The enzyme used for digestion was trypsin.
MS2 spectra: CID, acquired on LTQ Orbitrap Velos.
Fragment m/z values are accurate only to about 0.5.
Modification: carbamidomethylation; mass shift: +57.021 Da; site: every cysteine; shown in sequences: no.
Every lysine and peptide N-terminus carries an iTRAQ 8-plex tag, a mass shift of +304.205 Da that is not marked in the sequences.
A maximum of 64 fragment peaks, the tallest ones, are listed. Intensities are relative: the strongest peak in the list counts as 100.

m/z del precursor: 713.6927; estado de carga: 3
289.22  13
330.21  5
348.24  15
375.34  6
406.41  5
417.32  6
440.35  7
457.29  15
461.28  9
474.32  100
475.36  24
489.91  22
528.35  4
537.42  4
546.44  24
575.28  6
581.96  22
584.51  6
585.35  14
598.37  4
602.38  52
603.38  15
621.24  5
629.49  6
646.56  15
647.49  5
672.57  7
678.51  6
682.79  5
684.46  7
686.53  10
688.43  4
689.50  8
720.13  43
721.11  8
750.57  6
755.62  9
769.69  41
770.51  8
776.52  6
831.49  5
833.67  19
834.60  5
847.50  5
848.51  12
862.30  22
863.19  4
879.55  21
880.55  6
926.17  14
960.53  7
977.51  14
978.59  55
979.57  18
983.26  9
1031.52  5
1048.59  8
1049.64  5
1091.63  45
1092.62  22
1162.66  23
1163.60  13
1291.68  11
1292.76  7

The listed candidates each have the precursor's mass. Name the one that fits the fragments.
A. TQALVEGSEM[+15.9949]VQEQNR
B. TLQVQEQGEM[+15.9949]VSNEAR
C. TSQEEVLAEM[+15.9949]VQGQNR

C = TSQEEVLAEM[+15.9949]VQGQNR.

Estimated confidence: 99%
Matched peaks:
  289.22 y2
  417.32 y3
  474.32 y4
  602.38 y5
  848.51 y7
  977.51 y8
  1048.59 y9
  406.41 b1
  750.57 b4
  879.55 b5
  978.59 b6
  1091.63 b7
  546.44 b7^2
  1162.66 b8
  1291.68 b9
  646.56 b9^2
  720.13 b10^2
  769.69 b11^2
  833.67 b12^2
  862.30 b13^2
  926.17 b14^2
  983.26 b15^2
  457.29 y4-17
  585.35 y5-17
  684.46 y6-17
  831.49 y7-17
  1031.52 y9-17
  686.53 y12-18^2
  880.55 b5 13C
  979.57 b6 13C
  1049.64 y9 13C
  1092.62 b7 13C
  1163.60 b8 13C
  1292.76 b9 13C